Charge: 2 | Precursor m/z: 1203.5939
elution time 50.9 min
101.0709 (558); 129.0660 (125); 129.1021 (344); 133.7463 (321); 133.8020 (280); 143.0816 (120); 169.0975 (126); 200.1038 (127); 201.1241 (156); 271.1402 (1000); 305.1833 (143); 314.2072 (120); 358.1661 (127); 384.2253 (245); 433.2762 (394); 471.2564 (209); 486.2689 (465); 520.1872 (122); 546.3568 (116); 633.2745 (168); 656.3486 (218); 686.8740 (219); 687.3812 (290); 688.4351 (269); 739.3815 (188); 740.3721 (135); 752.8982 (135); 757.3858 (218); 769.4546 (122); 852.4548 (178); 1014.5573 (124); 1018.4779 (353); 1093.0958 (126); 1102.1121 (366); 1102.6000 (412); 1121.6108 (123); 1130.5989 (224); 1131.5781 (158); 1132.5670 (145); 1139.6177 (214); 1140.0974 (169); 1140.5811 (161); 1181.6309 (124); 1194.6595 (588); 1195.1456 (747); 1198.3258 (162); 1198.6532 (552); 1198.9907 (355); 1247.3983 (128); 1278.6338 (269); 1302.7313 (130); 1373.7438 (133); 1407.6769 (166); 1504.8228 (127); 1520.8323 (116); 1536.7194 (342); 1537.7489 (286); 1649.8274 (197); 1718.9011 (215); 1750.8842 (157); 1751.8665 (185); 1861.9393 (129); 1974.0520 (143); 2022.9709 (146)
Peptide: AAQISGQTIEEFIRSAALEDAGE (99%)
Modified residues: none
Molecular formula: C102H164N28O39
Backbone bonds with an ion: 12 of 22
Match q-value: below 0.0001
Organism: Akkermansia muciniphila
Ion assignments: imm Q (101.07), b2 (143.08), b3 (271.14), b4 (384.23), b5 (471.26), y5 (520.19), y6 (633.27), b8-H2O (739.38), b8 (757.39), b9-H2O (852.45), y10 (1018.48), y11 (1131.58), y21^2+ (1132.57), y12 (1278.63), y13 (1407.68), y14 (1536.72), y15 (1649.83), y19 (2022.97)
Likely interfering peptide: RITDAVITNGFLAMVDAAIKTGK (2+, m/z 1203.17): y3 (305.18), y4 (433.28), b4 (486.27), y7 (688.44), b7 (769.45)

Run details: Material from Akkermansia muciniphila ATCC BAA-835 was analysed. Sample conditions: strain: MucT (ATCC BAA-835); material: cells; medium: basal medium; treatment: vehicle control; time: 21 h. Proteins were proteolysed with trypsin. Data were collected with HCD fragmentation on Orbitrap Exploris 480.